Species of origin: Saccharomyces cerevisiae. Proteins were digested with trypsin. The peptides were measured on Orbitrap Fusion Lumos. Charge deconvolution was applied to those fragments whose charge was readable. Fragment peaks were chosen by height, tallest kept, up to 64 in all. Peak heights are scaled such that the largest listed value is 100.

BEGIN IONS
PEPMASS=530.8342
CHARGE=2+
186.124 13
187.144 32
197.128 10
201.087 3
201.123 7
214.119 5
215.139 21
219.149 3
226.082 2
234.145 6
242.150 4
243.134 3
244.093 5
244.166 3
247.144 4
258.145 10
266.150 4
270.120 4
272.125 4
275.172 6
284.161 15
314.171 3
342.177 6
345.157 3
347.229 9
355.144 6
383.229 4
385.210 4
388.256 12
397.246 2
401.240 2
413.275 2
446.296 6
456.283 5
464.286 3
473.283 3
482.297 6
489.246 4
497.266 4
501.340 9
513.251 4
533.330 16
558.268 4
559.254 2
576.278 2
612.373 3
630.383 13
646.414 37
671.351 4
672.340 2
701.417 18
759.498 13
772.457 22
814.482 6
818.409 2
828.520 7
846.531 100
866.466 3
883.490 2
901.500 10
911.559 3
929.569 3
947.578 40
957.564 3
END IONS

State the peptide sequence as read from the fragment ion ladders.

Precursor at m/z 530.8342 and 2+, hence neutral mass 1059.654 Da.

y ions, from the C-terminus, starting at water plus a proton (19.018):
y2 234.145: +215.127 = a gap that fits K + S (order open)
y3 347.229: +113.084 = L/I
y4 446.296: +99.067 = V
y5 533.330: +87.034 = S
y6 646.414: +113.084 = L/I
y7 759.498: +113.084 = L/I
y8 846.531: +87.033 = S
y9 947.578: +101.047 = T
Remainder from the last y ion to MH+: 113.08 = L/I

From these steps alone: LTSLLSVL[215.127 Da]. Any L could be I.

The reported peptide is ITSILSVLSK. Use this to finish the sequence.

SK accounts for the 215.127 gap (calc. 215.127).
Whole peptide: calculated 1059.654 Da, measured 1059.654.

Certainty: 99%
Peak assignments:
ion	m/z
a2	187.14
b2-18	197.13
int SI	201.12
b2	215.14
y2	234.15
b3-18	284.16
y3	347.23
b4-18	397.25
int SILS	401.24
int ILSV	413.28
y4	446.30
y5	533.33
y6	646.41
y7	759.50
y8-18	828.52
y8	846.53
y9-18	929.57
y9	947.58